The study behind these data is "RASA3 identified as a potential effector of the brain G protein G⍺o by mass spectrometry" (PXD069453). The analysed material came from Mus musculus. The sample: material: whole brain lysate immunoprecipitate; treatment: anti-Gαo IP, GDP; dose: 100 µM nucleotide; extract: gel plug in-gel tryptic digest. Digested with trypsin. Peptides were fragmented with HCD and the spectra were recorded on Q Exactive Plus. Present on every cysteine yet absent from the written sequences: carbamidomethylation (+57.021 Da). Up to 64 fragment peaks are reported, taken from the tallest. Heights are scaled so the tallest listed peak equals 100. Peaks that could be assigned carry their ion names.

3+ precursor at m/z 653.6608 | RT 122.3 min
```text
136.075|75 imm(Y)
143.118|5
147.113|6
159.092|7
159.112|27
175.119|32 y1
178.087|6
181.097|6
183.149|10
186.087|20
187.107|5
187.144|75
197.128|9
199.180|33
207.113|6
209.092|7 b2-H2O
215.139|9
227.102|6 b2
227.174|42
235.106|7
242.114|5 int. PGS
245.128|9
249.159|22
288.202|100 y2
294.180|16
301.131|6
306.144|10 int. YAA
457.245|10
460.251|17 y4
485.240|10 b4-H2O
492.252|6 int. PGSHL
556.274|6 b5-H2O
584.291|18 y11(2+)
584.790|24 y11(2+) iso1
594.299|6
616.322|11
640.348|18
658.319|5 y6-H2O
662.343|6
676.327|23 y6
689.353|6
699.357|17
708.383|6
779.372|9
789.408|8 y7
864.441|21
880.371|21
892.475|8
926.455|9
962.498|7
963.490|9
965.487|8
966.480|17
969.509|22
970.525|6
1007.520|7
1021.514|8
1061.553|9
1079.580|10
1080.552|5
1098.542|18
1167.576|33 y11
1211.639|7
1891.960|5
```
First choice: EPLYAAFPGSHLTN[+0.9840]GDLR
Match confidence: 0.90
Mods: deamidation on N14
Molecular formula: C88H131N23O28
Explained intensity: 39%
Bond coverage: 7 of 17
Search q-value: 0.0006
From protein: SRC kinase signaling inhibitor 1 (Srcin1, Q9QWI6)
Position in protein: 329-346
Protein's organism: Mus musculus